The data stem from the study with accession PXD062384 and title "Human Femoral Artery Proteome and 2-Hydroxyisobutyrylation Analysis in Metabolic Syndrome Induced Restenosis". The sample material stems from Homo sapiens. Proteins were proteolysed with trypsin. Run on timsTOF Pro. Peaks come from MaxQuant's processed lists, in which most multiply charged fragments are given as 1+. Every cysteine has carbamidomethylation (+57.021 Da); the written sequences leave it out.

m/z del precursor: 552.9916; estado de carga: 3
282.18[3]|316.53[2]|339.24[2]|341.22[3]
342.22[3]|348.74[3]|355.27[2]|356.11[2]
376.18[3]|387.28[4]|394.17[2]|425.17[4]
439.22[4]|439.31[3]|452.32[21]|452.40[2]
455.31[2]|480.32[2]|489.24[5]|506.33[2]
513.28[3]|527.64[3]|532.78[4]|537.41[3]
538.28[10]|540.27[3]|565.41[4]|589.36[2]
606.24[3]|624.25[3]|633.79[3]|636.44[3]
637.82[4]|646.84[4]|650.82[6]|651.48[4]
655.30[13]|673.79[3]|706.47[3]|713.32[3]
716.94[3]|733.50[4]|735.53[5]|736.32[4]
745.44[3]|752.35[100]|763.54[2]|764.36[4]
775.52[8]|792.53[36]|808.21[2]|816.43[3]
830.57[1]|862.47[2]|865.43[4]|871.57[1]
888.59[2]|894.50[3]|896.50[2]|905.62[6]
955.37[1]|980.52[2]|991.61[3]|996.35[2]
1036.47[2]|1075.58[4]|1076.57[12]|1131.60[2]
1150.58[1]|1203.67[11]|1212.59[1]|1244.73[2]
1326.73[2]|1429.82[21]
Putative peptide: NLLLKPLLPDTEYK, very strong
Modifications: none | Chemical formula: C78H129N17O22 | Explained intensity: 59% | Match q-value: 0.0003 | Species: Homo sapiens | Neutral mass: 1655.953 Da
Assigned peaks: 341.22 b3, 439.22 y3, 452.32 LLKP internal, 538.28 y9++, 540.27 y4, 606.24 PDTEY internal, 655.30 y5, 752.35 y6, 775.52 b7-NH3, 792.53 b7, 865.43 y7, 888.59 b8-NH3, 905.62 b8, 1075.58 y9, 1203.67 y10, 1429.82 y12